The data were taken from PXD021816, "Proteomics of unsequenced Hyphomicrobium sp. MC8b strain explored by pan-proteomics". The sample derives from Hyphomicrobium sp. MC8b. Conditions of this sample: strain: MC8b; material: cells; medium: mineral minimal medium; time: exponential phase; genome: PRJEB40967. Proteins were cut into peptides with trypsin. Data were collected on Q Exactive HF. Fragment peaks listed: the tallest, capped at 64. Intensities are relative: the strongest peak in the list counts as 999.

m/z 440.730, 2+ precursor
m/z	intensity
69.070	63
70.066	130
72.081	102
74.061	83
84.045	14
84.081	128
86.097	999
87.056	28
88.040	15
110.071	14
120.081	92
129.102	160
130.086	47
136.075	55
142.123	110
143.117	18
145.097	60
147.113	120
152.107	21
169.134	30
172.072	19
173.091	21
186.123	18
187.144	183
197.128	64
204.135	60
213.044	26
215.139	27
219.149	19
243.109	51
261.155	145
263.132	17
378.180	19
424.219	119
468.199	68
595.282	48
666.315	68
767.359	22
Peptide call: ITAGNYGGK
Probability correct: 0.99
Mods: none
Molecular formula: C38H61N11O13
Share of listed intensity explained: 77%
Backbone bonds with an ion: 7 of 8
Order not shown by the fragments: G4-N5
What each peak is:
ion	m/z
y1+	147.113
y2+	204.135
y3+	261.155
y4+	424.219
y6+	595.282
y7+	666.315
y8+	767.359
b2+	215.139
y1-H2O+	129.102
y1-NH3+	130.086
y2-H2O+	186.123
b2-H2O+	197.128
a2+	187.144
int TA-CO	145.097
int GN	172.072
int TA	173.091
int AGN	243.109
immonium T	74.061
immonium K-NH3	84.081
immonium L/I	86.097
immonium N	87.056
immonium Y	136.075